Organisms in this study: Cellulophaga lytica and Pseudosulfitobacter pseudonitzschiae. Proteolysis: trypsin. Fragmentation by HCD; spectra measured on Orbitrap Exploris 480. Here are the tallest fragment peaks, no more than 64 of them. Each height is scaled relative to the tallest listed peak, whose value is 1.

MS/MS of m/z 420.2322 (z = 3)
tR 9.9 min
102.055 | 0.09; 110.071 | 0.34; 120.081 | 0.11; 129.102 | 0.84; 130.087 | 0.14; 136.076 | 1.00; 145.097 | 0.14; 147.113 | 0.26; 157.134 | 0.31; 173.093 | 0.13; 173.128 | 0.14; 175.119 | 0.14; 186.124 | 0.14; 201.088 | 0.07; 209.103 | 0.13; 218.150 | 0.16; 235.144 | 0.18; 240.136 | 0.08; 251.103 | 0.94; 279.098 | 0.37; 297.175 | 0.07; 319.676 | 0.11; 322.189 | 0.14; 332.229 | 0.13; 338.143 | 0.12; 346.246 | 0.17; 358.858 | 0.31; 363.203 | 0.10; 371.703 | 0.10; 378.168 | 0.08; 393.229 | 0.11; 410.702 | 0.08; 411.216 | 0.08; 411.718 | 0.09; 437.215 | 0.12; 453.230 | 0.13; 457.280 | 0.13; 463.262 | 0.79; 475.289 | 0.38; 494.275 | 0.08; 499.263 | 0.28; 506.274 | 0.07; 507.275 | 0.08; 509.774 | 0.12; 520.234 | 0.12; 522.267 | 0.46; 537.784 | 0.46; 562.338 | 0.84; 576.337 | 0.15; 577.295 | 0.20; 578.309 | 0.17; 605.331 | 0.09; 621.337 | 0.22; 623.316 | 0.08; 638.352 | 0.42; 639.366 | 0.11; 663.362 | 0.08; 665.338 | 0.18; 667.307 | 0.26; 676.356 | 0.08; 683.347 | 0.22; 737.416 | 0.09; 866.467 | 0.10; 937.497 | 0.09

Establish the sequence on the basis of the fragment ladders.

At charge 3+, a precursor m/z of 420.2322 gives a neutral mass of 1257.675 Da.

Series: y; read from: C-terminus; start: water plus a proton (19.018):
y1 147.113: +128.095 = K
y2 218.150: +71.037 = A
y3 346.246: +128.096 = K
y4 475.289: +129.043 = E
y5 638.352: +163.063 = Y
y6 737.416: +99.064 = V
y7 866.467: +129.051 = E
y8 937.497: +71.030 = A
Mass difference, last y ion to MH+: 321.19 = a gap (residues unknown)

The b ladder begins at 1.007 (a proton) and is read from the N-terminus:
b ion 322.189: +321.182 = a gap (residues unknown)
b ion 393.229: +71.040 = A
b ion 522.267: +129.038 = E
b ion 621.337: +99.070 = V

Putting the steps together: <321.182>AEVYEKAK. This is not a full sequence.

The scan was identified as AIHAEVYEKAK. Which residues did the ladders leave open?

Gap 321.182 -> AIH (321.180)
Total: 1257.672 Da calculated, 1257.675 Da from the precursor.

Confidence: firm, 99%
Interpreted peaks:
immonium E 102.055
immonium H 110.071
y1-H2O 129.102
y1-NH3 130.087
immonium Y 136.076
y1 147.113
a2 157.134
y2 218.150
y5^2 319.676
b3 322.189
y3 346.246
y9^3 358.858
b4 393.229
int. HAEV 437.215
y4-H2O 457.280
y4 475.289
a5 494.275
b5 522.267
y9^2 537.784
b6 621.337
y5 638.352
y6 737.416
y7 866.467
y8 937.497